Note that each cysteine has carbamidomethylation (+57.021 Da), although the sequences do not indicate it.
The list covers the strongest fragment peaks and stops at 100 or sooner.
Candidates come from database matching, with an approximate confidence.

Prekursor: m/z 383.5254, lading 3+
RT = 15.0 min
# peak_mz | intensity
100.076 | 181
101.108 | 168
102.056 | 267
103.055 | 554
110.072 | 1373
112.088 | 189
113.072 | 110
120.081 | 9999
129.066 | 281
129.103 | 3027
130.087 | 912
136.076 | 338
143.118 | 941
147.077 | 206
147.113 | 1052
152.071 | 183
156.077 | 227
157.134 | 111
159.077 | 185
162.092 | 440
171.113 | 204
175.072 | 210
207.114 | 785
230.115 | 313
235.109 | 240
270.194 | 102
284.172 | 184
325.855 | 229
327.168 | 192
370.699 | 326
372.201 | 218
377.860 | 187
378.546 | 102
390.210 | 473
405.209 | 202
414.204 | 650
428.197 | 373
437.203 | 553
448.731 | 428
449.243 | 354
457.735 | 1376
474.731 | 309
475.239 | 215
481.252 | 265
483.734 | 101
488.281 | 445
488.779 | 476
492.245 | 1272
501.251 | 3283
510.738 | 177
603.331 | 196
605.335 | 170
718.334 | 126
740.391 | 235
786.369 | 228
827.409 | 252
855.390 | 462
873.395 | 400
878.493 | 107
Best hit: FSSSHRYHK - 99%
Calculated mass: 1147.5523 Da; Precursor mass error: +1.8 ppm; Matched intensity: 70%; Organism: Homo sapiens; Neutral mass: 1147.554 Da
Explained peaks: y1 +K = 147.113, y2 +H = 284.172, y4 +RY = 603.331, y5 +H = 740.391, y5²⁺ = 370.699, y7²⁺ +SS = 457.735, y8²⁺ +S = 501.251, b2 +FS = 235.109, y1-H2O = 129.103, y1-NH3 = 130.087, y6-H2O²⁺ = 405.209, y7-H2O²⁺ = 448.731, y8-H2O²⁺ = 492.245, a2 = 207.114, int. SS-CO = 147.077, int. SS = 175.072, imm K = 101.108, imm H = 110.072, imm R-NH3 = 112.088, imm F = 120.081, imm Y = 136.076

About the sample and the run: The sample is from Homo sapiens. Sample details: material: cells; extract: HLA class I bound peptides (immunoprecipitation); method: Q Exactive. Fragmentation technique: HCD.